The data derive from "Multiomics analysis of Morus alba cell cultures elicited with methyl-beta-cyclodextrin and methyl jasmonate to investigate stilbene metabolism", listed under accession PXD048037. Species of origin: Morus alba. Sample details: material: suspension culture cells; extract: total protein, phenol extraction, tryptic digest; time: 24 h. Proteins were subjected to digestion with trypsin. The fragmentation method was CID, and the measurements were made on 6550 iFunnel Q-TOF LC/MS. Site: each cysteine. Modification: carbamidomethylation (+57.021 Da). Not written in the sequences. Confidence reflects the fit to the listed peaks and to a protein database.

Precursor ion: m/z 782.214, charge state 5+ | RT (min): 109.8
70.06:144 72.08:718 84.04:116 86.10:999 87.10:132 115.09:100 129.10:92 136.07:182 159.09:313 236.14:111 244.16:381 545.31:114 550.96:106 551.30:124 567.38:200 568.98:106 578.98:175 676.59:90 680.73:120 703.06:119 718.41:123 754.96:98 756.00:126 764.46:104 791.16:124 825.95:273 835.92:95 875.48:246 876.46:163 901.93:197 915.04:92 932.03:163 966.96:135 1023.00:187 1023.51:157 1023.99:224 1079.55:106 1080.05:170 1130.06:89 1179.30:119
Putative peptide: VPVLVHHDKPLAESQVILEYIDETWENYPILPK with a sodium ion in place of a proton (+21.982 Da); the site is not settled
Probability correct: 40%
Measured neutral mass: 3906.034 Da
Labelled peaks: P immonium at 70.06; V immonium at 72.08; E-H2O immonium at 84.04; L/I immonium at 86.10; L/I immonium 13C at 87.10; Y immonium at 136.07; W immonium at 159.09; y2 at 244.16; y5 at 567.38; b13 2+ at 718.41; b7-H2O at 764.46; b15 2+ at 825.95; b16 2+ at 875.48; y14 2+ at 901.93; b17 2+ at 932.03; y16 2+ at 1023.00; y17 2+ at 1079.55; y17 2+ 13C at 1080.05